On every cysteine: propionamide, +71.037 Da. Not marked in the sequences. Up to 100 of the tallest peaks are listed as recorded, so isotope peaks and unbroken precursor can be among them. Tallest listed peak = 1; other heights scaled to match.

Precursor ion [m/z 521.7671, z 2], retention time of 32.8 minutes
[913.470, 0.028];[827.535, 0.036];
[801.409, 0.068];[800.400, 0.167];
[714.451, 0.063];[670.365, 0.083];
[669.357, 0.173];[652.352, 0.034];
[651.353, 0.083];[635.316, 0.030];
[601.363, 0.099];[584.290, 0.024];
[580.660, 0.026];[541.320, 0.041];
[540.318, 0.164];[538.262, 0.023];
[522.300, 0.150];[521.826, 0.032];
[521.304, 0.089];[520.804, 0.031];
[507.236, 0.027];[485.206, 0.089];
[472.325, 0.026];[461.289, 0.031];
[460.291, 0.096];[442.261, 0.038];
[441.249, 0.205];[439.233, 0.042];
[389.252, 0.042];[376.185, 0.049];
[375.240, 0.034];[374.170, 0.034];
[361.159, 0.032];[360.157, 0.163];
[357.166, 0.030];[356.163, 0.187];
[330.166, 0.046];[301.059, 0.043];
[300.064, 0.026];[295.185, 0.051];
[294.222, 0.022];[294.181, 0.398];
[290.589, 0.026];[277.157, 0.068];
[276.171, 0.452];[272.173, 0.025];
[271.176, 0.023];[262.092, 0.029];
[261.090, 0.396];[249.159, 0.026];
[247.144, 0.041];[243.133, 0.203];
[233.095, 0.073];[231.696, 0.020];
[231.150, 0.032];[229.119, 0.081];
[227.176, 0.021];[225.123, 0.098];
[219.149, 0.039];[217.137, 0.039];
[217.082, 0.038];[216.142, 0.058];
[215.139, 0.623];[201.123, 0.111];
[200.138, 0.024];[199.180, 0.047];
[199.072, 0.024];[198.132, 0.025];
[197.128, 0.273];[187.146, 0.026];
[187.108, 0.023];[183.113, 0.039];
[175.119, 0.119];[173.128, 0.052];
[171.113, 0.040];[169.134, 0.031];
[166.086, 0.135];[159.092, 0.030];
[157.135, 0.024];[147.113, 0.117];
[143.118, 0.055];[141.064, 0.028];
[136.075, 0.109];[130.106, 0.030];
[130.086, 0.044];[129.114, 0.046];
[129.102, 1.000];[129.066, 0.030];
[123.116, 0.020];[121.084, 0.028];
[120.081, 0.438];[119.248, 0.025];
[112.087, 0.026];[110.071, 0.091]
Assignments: {"166.09": "y1 +F", "294.18": "y2 +K", "441.25": "y3 +F", "540.32": "y4 +V", "669.36": "y5 +E", "800.40": "y6 +M", "243.13": "b2 +EL", "374.17": "b3 +M", "439.23": "b7++", "276.17": "y2-H2O", "277.16": "y2-NH3", "651.35": "y5-H2O", "225.12": "b2-H2O", "356.16": "b3-H2O", "485.21": "b4-H2O", "215.14": "a2", "201.12": "EV-CO internal", "219.15": "VF-CO internal", "229.12": "EV internal", "233.10": "ME-CO internal", "247.14": "VF internal", "261.09": "ME internal", "360.16": "MEV internal", "375.24": "VFK internal", "376.19": "EVF internal", "120.08": "imm F", "121.08": "imm F iso1", "216.14": "a2 iso1", "262.09": "ME internal iso1", "295.19": "y2 iso1", "357.17": "b3-H2O iso1", "361.16": "MEV internal iso1", "541.32": "y4 iso1", "652.35": "y5-H2O iso1", "670.37": "y5 iso1", "801.41": "y6 iso1"}
Best candidate: ELMEVFKF (0.99)
PTMs: none
Formula: C50H75N9O13S
Calculated monoisotopic mass: 1041.5205 Da
Mass error: -0.8 ppm
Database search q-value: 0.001
Neutral mass: 1041.520 Da
Termini: one end was not made by the enzyme

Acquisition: Enzyme: trypsin. The mass spectrometer used was Orbitrap Exploris 240, with HCD as the fragmentation method.